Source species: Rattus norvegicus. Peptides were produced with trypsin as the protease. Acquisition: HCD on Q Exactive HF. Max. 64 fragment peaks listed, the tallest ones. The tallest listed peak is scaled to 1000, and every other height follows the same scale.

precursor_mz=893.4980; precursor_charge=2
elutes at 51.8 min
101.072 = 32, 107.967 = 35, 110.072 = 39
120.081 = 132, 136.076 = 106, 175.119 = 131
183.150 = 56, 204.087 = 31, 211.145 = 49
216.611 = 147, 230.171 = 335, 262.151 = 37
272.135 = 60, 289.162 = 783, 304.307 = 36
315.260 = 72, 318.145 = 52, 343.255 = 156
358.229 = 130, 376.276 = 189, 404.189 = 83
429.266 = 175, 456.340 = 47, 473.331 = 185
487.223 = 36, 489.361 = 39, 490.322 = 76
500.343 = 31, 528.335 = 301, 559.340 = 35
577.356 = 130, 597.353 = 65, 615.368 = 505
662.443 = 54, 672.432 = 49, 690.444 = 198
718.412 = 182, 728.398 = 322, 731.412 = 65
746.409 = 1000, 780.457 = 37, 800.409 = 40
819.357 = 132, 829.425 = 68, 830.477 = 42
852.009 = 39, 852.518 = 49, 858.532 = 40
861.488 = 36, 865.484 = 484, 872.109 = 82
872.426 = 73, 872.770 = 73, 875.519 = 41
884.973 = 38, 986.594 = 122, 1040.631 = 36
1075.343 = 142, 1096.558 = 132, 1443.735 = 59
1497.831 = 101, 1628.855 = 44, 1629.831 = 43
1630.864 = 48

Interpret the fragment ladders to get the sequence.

Precursor m/z 893.4980, charge 2+, neutral mass 1784.981 Da.

The y ions, taken from the C-terminus, build up from water plus a proton (19.018):
y1 175.119: +156.101 = R
y2 289.162: +114.043 = N
y3 404.189: +115.027 = tentatively D
y 800.409: +396.220 = an unread stretch
y 1096.558: +296.149 = an unread stretch
y 1443.735: +347.177 = an unread stretch
The gap from the last y ion to the whole peptide (MH+) is 342.25, which corresponds to L/I with the terminal +229.16

The b series is read from the N-terminus and starts from a proton (1.007):
b1 343.255: +342.248 = L/I with the terminal +229.16
b2 490.322: +147.067 = F
b3 577.356: +87.034 = S
b4 690.444: +113.088 = L/I
b6 858.532: +168.088 = possibly A + P
b7 986.594: +128.062 = Q
b 1497.831: +511.237 = an unread stretch
Taking water and the last b ion from MH+ leaves 270.15 = possibly N + R

These singly charged ions give only part of the sequence: [TMT6plex]-LFSL{168.088}Q{396.220}{115.027}NR. Any L could be I.

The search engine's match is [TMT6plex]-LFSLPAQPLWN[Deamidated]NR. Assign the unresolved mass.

PA accounts for the 168.088 gap (calc. 168.090).
PLW accounts for the 396.220 gap (calc. 396.216).
N[Deamidated] accounts for the 115.027 gap (calc. 115.027).
The whole peptide comes to 1784.978 Da, against 1784.981 measured.

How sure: 99%
Annotated peaks: 101.072 immonium Q, 120.081 immonium F, 175.119 y1, 230.171 cleaved tag, 272.135 y2-NH3, 289.162 y2, 315.260 a1, 343.255 b1, 404.189 y3, 490.322 b2, 559.340 b3-H2O, 577.356 b3, 662.443 a4, 672.432 b4-H2O, 690.444 b4, 800.409 y6, 858.532 b6, 986.594 b7, 1096.558 y9, 1443.735 y12, 1497.831 b11